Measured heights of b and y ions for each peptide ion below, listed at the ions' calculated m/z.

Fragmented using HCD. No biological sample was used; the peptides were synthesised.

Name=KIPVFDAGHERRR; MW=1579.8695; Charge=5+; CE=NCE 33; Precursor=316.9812
Peak m/z           Relative intensity assignment
572.2919           3                  y9++
498.7578           28                 y8++
487.3212           1                  y3
447.2375           2                  y11+++
441.2443           33                 y7++
438.3075           4                  b4
405.7257           19                 y6++
386.2236           2                  b7++
381.8637           2                  y9+++
377.2150           6                  y5++
339.2391           20                 b3
332.8409           8                  y8+++
331.2201           2                  y2
308.6855           4                  y4++
294.4986           18                 y7+++
270.8196           5                  y6+++
251.8124           2                  y5+++
244.1642           7                  y3++
242.1863           12                 b2
206.1261           1                  y4+++
175.1190           100                y1

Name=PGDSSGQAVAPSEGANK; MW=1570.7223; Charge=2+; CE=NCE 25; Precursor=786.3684
Peak m/z           Relative intensity assignment
1474.6769          3                  y16
1425.6240          3                  b16
1417.6554          2                  y15
1311.5812          6                  b15
1302.6284          7                  y14
1215.5964          8                  y13
1183.5226          8                  b13
1128.5643          13                 y12
1071.5430          8                  y11
1054.4800          3                  b12
943.4843           32                 y10
872.4472           29                 y9
870.3952           60                 b10
799.3581           72                 b9
773.3788           100                y8
702.3417           97                 y7
700.2897           29                 b8
629.2526           20                 b7
605.2889           5                  y6
518.2569           2                  y5
501.1940           3                  b6
444.1725           7                  b5
389.2143           17                 y4
357.1405           10                 b4
332.1928           2                  y3
270.1085           13                 b3
261.1557           10                 y2
155.0815           2                  b2
147.1128           6                  y1

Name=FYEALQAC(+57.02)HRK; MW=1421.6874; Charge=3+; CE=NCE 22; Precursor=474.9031
Peak m/z           Relative intensity assignment
799.3992           1                  y6
671.3406           2                  y5
638.3168           39                 y10++
600.3035           1                  y4
556.7851           100                y9++
511.2187           1                  b4
492.2638           17                 y8++
456.7452           4                  y7++
440.2728           1                  y3
440.1816           2                  b3
400.2032           1                  y6++
311.1390           12                 b2